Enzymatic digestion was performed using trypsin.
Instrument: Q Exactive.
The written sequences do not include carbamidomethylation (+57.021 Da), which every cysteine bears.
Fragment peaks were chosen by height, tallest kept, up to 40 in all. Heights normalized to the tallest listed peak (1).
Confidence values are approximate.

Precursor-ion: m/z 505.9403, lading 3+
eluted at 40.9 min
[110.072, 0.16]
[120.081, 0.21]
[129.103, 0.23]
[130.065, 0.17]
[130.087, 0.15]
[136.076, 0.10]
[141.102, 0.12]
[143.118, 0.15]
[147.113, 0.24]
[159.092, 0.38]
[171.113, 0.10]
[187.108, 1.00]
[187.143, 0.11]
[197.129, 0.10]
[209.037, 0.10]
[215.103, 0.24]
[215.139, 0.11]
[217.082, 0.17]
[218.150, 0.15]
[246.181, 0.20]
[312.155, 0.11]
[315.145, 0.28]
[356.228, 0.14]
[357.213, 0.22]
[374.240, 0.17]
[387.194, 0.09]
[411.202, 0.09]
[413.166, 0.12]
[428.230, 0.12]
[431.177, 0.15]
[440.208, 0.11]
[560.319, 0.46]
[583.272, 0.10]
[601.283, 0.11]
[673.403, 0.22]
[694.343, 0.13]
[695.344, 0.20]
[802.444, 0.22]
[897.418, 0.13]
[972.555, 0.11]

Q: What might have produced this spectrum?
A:
#1 DVDTIGIELWQVK 0.99

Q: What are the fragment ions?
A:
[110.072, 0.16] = n/a
[120.081, 0.21] = n/a
[129.103, 0.23] = y1-18
[130.065, 0.17] = n/a
[130.087, 0.15] = y1-17
[136.076, 0.10] = n/a
[141.102, 0.12] = n/a
[143.118, 0.15] = int(IG-28)
[147.113, 0.24] = y1
[159.092, 0.38] = imm. W
[171.113, 0.10] = int(IG)
[187.108, 1.00] = a2
[187.143, 0.11] = int(TI-28)
[197.129, 0.10] = int(TI-18)
[209.037, 0.10] = n/a
[215.103, 0.24] = b2
[215.139, 0.11] = int(TI)
[217.082, 0.17] = int(DT)
[218.150, 0.15] = n/a
[246.181, 0.20] = y2
[312.155, 0.11] = n/a
[315.145, 0.28] = int(WQ)
[356.228, 0.14] = y3-18
[357.213, 0.22] = y3-17
[374.240, 0.17] = y3
[387.194, 0.09] = n/a
[411.202, 0.09] = n/a
[413.166, 0.12] = b4-18
[428.230, 0.12] = int(LWQ)
[431.177, 0.15] = b4
[440.208, 0.11] = n/a
[560.319, 0.46] = y4
[583.272, 0.10] = b6-18
[601.283, 0.11] = b6
[673.403, 0.22] = y5
[694.343, 0.13] = n/a
[695.344, 0.20] = n/a
[802.444, 0.22] = y6
[897.418, 0.13] = n/a
[972.555, 0.11] = y8